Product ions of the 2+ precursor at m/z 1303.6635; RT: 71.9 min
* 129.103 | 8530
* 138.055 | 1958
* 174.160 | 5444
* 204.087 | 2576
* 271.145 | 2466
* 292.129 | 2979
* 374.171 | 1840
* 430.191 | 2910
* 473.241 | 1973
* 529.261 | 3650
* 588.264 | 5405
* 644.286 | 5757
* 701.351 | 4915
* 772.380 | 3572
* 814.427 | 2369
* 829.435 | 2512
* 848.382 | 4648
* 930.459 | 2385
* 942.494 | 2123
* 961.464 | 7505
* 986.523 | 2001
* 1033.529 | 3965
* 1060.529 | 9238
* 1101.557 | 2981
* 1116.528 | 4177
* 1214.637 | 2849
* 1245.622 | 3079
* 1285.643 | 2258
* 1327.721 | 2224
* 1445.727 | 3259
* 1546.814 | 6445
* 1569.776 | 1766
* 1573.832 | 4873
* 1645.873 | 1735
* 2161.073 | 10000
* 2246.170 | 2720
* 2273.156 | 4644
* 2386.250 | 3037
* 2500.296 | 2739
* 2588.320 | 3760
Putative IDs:
1) DKADVDGFLVGGASLKPEFVDIINS, 0.90
PTMs: none
Calculated mass: 2605.3275 Da
Error: -5.8 ppm
Explained intensity: 55%
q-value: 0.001
Neutral mass: 2605.312 Da
Stretches of unproven order: D1-D4, G7-F8, G11-A13, S14-L15, P17-D21, I22-S25
Annotated peaks: y9 = 1033.53 | y15 = 1546.81 | y16 = 1645.87 | b4 = 430.19 | b5 = 529.26 | b6 = 644.29 | b8 = 848.38 | b9 = 961.46 | b10 = 1060.53 | b13 = 1245.62 | b15 = 1445.73 | b16 = 1573.83 | b21 = 2161.07 | y16-H2O(2+) = 814.43 | PEF internal = 374.17 | PEFV internal = 473.24 | PEFVD internal = 588.26 | PEFVDI internal = 701.35

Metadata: Proteolysis was carried out with trypsin.